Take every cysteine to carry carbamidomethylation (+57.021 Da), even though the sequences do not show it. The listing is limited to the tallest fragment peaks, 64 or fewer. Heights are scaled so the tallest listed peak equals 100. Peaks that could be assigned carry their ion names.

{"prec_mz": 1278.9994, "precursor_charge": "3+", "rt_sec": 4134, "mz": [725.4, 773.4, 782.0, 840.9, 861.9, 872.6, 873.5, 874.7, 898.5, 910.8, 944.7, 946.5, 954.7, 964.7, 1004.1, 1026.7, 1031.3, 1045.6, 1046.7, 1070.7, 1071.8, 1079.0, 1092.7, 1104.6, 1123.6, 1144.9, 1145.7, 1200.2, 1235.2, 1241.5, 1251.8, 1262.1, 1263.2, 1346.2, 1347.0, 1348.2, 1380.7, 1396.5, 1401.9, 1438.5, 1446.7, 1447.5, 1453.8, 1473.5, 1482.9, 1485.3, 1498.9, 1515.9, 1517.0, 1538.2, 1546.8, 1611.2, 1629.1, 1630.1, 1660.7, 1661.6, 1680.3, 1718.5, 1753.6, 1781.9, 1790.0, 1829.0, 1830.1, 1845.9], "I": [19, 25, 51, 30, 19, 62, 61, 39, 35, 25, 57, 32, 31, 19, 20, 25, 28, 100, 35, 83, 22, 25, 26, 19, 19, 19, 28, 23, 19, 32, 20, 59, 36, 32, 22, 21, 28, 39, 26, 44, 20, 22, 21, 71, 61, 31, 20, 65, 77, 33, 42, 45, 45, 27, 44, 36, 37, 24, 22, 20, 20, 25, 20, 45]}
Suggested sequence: no peptide assigned
Observed mass: 3833.976 Da

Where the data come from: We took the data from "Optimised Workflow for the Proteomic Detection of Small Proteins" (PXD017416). This sample is of Bacillus subtilis subsp. subtilis str. 168 origin. Sample details: strain: 168 trp+; material: cells (intracellular proteins); extract: Lys-C digest; method: LTQ Orbitrap Elite, CID. Tandem mass spectra were obtained by CID. Low-resolution MS/MS; allow 0.5 m/z on fragment masses.